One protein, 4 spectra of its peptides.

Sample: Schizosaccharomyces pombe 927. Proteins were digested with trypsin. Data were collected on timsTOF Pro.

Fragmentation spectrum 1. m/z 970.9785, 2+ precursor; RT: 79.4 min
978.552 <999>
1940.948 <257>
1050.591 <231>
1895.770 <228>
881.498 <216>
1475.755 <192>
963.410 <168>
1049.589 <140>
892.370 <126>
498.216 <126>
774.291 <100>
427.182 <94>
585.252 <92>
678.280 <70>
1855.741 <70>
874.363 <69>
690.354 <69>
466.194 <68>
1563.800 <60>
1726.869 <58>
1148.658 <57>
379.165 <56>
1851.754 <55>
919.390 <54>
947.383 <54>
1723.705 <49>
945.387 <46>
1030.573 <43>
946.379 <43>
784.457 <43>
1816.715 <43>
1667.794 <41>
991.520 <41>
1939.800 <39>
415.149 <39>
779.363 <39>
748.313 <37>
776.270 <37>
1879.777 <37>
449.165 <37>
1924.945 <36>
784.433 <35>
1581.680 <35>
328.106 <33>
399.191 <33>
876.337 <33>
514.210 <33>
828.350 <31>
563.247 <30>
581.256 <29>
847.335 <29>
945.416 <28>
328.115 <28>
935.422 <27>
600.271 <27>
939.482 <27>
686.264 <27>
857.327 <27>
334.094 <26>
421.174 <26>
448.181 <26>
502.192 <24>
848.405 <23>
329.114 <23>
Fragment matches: 328.115 -> int(PDD), 379.165 -> b3, 415.149 -> int(SPDD), 427.182 -> int(PDDV), 448.181 -> b4-H2O, 449.165 -> b4-NH3, 466.194 -> b4, 498.216 -> int(PDDVA), 563.247 -> b5, 678.280 -> b6, 776.270 -> b7-NH3, 784.457 -> y6, 874.363 -> b8-H2O, 881.498 -> y7, 892.370 -> b8, 945.387 -> b9-H2O, 946.379 -> b9-NH3, 963.410 -> b9, 978.552 -> y8, 1049.589 -> y9, 1148.658 -> y10, 1475.755 -> y13, 1940.948 -> p
Candidate peptides: {"TNYSPDDVAPPPNWVLR": "99%"}

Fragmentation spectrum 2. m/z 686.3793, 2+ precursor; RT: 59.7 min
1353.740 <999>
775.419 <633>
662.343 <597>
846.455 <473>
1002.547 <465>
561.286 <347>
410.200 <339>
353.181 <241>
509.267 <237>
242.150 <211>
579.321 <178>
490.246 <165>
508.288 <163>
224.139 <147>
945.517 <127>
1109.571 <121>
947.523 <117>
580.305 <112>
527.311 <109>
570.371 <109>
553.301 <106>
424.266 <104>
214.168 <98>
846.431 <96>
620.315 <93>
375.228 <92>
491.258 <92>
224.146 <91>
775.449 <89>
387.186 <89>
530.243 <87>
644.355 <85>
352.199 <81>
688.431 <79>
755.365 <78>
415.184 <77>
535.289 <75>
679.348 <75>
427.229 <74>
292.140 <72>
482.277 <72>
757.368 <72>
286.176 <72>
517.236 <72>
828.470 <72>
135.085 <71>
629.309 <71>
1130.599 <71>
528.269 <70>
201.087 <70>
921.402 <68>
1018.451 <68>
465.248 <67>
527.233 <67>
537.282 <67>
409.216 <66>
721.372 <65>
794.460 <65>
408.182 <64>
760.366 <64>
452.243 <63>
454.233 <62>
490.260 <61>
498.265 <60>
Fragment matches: 224.139 -> b2-H2O, 242.150 -> b2, 286.176 -> int(ALT), 352.199 -> b3-H2O, 353.181 -> b3-NH3, 375.228 -> y3, 409.216 -> b4-H2O, 410.200 -> b4-NH3, 415.184 -> int(ADEV), 427.229 -> b4, 490.246 -> y4, 508.288 -> b5-H2O, 509.267 -> b5-NH3, 561.286 -> y5, 579.321 -> b6-H2O, 580.305 -> b6-NH3, 662.343 -> y6, 775.419 -> y7, 846.455 -> y8, 945.517 -> y9, 1002.547 -> y10, 1130.599 -> y11
Candidate peptides: {"QLQGVALTADEVK": "99%"}

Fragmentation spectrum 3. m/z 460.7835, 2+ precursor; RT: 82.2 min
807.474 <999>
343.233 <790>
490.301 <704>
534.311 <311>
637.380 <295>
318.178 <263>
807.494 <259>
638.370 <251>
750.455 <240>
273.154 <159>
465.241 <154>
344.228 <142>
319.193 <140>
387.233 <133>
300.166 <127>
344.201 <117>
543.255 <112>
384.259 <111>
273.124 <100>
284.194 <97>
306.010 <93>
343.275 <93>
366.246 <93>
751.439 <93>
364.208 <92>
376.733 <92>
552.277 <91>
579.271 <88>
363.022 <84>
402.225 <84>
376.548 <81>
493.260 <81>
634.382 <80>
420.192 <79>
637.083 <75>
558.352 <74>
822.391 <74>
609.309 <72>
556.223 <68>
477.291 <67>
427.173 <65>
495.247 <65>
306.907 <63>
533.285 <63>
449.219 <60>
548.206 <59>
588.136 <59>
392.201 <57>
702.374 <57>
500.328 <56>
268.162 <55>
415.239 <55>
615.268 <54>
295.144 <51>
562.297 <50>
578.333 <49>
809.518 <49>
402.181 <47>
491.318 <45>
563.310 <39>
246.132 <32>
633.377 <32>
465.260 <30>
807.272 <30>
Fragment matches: 284.194 -> b3, 319.193 -> y5^2, 343.233 -> y3, 490.301 -> y4, 578.333 -> b5, 750.455 -> y6, 807.474 -> y7
Candidate peptides: {"IGLFFPVK": "99%"}

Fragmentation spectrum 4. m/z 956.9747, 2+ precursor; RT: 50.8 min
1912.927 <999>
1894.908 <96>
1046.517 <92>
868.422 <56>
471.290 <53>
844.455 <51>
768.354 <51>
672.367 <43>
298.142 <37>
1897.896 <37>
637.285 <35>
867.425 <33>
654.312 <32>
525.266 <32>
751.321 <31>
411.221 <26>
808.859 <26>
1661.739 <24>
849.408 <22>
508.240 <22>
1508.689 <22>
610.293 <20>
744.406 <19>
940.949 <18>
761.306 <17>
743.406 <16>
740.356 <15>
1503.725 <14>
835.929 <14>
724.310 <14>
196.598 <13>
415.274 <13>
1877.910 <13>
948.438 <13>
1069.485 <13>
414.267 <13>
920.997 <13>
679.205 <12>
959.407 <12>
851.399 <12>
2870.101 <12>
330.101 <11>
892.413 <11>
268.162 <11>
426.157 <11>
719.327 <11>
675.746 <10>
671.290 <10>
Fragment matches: 298.142 -> b3, 411.221 -> b4, 414.267 -> y4, 471.290 -> y5, 508.240 -> b5-NH3, 525.266 -> b5, 637.285 -> b6-NH3, 654.312 -> b6, 672.367 -> y7, 740.356 -> a7, 743.406 -> y8, 751.321 -> b7-NH3, 768.354 -> b7, 844.455 -> y9, 849.408 -> b8-H2O, 867.425 -> b8, 1046.517 -> y11, 1069.485 -> b10, 1912.927 -> p
Candidate peptides: {"PEALNENVSDTASNGPVAK": "90%"}

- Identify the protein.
  Phospholipid-transporting ATPase accessory subunit mug89 (mug89, Q1MTQ5).

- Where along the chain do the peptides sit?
  PEALNENVSDTASNGPVAK (2-20), QLQGVALTADEVK (172-184), TNYSPDDVAPPPNWVLR (246-262), IGLFFPVK (314-321).

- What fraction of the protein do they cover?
  57 of 396 residues (14%).